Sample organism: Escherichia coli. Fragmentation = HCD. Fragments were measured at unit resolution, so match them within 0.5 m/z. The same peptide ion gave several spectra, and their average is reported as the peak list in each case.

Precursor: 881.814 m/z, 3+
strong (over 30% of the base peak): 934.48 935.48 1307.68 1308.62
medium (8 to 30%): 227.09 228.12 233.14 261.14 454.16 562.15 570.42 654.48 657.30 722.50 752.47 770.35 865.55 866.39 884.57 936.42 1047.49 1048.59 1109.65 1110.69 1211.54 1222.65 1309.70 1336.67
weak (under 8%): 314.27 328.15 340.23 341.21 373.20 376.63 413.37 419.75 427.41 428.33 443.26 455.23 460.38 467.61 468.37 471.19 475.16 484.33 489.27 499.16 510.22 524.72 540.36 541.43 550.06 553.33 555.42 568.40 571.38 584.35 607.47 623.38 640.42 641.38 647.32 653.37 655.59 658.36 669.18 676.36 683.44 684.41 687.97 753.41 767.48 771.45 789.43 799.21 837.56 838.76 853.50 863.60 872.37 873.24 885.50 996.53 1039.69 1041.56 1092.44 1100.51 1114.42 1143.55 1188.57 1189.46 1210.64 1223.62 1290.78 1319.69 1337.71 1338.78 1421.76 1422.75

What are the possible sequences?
{"KAADIALSLPELNPYIPDDFSLIK": 0.99}

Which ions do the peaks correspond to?
373.20	y3
460.38	y4
499.16	b5
553.33	b6-17
570.42	b6
571.38	b6+i
607.47	y5
654.48	y11^2
683.44	b7
722.50	y6
752.47	b8-18
770.35	b8
771.45	b8+i
837.56	y7
865.55	b9-18
934.48	y8
935.48	y8+i
1047.49	y9
1109.65	b11
1110.69	b11+i
1210.64	y10
1222.65	b12 or y22^2
1307.68	y11
1336.67	b13
1337.71	b13+i
1421.76	y12
1422.75	y12+i

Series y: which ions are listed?
y3, y4, y5, y6, y7, y8, y9, y10, y11 and y12.

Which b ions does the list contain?
b5, b6, b7, b8, b11 and b13.

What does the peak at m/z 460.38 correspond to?
m/z 460.38 corresponds to y4, i.e. the last 4 residues (SLIK), charge 1+.